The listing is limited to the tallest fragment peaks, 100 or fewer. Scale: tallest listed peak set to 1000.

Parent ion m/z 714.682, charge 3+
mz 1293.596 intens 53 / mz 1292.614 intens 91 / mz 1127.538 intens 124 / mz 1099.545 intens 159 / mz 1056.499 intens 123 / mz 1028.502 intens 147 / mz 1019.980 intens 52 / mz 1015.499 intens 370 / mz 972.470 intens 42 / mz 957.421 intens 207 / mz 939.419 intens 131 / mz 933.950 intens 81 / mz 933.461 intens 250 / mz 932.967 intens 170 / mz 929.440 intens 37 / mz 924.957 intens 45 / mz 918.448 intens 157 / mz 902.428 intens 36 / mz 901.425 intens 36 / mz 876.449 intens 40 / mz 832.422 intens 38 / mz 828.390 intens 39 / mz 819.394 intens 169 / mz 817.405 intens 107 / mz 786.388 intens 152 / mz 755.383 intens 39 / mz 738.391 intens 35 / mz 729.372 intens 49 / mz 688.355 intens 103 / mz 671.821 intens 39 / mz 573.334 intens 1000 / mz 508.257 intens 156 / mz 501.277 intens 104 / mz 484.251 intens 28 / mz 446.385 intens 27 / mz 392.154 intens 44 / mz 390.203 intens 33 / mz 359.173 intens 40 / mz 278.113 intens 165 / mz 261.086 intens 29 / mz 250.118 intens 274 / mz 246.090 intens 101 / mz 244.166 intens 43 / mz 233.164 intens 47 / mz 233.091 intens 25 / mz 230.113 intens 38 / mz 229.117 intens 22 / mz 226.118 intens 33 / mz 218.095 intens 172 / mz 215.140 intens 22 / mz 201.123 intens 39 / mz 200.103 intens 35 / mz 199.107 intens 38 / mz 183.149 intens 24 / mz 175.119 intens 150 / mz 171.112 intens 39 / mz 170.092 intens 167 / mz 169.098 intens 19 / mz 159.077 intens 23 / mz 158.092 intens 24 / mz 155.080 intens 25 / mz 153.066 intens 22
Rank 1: NYNIESLTVAPTEDPTLSR, carrying a sodium ion in place of a proton (+21.982 Da) at an undetermined site (0.90)
Protein: Acetolactate synthase small subunit (ilvH, Q9HVA1) | Residues: 27-45 | Neutral mass: 2141.024 Da
Ion assignments: 573.334 -> y5; 1015.499 -> y9; 250.118 -> a2; 933.461 -> y17++ isotope; 957.421 -> b8; 932.967 -> y17++; 819.394 -> y15++; 278.113 -> b2; 918.448 -> y8; 508.257 -> y9++; 175.119 -> y1; 1028.502 -> a9; 939.419 -> b8-H2O; 1127.538 -> b10; 1056.499 -> b9; 817.405 -> y7; 688.355 -> y6; 392.154 -> b3; 171.112 -> internal VA; 201.123 -> internal SL; 199.107 -> internal PT; 902.428 -> y8-NH3 isotope; 901.425 -> y8-NH3; 261.086 -> b2-NH3; 158.092 -> y1-NH3; 215.140 -> internal LT; 169.098 -> internal AP

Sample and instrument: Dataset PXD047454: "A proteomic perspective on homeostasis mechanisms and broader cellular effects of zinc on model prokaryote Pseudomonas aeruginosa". Sample species: Pseudomonas aeruginosa PAO1. The sample: material: cells; medium: M9 minimal medium; time: 16 h (mid-log phase). The protease used was trypsin. The instrument in this experiment was Q Exactive.